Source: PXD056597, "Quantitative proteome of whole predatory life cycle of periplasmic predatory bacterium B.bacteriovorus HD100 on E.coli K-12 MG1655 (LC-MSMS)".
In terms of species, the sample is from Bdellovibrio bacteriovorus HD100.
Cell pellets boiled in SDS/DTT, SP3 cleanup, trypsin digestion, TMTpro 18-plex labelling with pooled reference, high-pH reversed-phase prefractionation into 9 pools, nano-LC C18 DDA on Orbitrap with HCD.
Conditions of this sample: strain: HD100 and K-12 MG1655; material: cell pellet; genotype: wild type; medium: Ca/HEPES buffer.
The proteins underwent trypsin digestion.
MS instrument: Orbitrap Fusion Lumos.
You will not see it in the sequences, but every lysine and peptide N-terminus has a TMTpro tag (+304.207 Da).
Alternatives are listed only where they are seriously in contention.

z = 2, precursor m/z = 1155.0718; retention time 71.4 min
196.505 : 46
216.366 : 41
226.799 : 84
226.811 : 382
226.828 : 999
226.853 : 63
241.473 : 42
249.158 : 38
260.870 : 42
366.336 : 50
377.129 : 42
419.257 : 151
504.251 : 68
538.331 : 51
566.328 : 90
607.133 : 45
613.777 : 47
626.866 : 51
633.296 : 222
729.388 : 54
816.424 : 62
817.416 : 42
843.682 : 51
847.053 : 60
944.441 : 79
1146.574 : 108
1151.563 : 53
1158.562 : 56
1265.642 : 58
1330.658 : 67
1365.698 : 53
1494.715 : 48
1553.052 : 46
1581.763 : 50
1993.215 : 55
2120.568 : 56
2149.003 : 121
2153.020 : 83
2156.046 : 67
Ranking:
* NFYSYTALTPVDENNTR (99%)
Modifications: only the fixed ones
Chemical formula: C96[13C]7H154N24[15N]2O34
Calculated monoisotopic mass: 2308.1296 Da
Precursor mass error: -0.3 ppm
Cleavages seen: 9 of 16
Order not fixed by the main ion series: T6-A7, L8-T9, P10-D12, N14-R17
Assignments: y(5) (633.296) | b(1) (419.257) | b(2) (566.328) | y(8) (944.441) | y(4) (504.251) | y(12) (1330.658) | b(4) (816.424) | y(10) (1158.562) | b(3) (729.388) | b(9) (1365.698) | b(7) (1151.563) | a(2) (538.331)